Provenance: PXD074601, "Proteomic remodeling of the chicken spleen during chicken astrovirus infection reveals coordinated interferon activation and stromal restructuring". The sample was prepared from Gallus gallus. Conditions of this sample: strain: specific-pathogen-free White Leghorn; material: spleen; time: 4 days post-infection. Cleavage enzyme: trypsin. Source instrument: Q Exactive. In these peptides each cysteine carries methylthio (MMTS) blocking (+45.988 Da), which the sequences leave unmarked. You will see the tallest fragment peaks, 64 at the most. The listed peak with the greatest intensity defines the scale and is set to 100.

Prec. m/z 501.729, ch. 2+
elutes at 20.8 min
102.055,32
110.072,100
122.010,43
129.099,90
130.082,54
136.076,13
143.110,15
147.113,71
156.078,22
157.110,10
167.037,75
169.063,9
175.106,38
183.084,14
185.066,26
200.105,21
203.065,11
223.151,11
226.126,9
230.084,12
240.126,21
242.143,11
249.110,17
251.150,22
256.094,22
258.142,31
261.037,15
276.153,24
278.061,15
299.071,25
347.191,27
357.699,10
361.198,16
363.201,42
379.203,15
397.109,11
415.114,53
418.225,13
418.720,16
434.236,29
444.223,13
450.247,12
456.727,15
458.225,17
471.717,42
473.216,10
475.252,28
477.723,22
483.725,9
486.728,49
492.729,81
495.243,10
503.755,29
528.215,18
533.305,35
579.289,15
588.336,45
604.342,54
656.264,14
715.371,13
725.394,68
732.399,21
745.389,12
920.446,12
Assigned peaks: 147.113 y1 +K; 276.153 y2 +E; 347.191 y3 +A; 475.252 y4 +Q; 588.336 y5 +L; 725.394 y6 +H; 363.201 y6(2+); 278.061 b2 +CQ; 656.264 b5 +HLQ; 258.142 y2-18; 458.225 y4-17; 418.225 y7-18(2+); 418.720 y7-17(2+); 261.037 b2-17; 397.109 b3-18; 256.094 b4-17(2+); 122.010 a1; 492.729 precursor-18(2+); 200.105 QA internal; 251.150 HL internal; 450.247 HLQA internal; 102.055 E immonium; 110.072 H immonium
What it could be:
#1 CQHLQAEK - confident, 99%
Modifications: only the fixed ones
Share of listed intensity explained: 44%
Bonds covered: 6 of 7
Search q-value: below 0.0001
Protein match: Myosin-9 (MYH9, P14105)
Position in protein: 931-938
Species: Gallus gallus
Neutral mass: 1001.443 Da
Stretches of unproven order: C1-Q2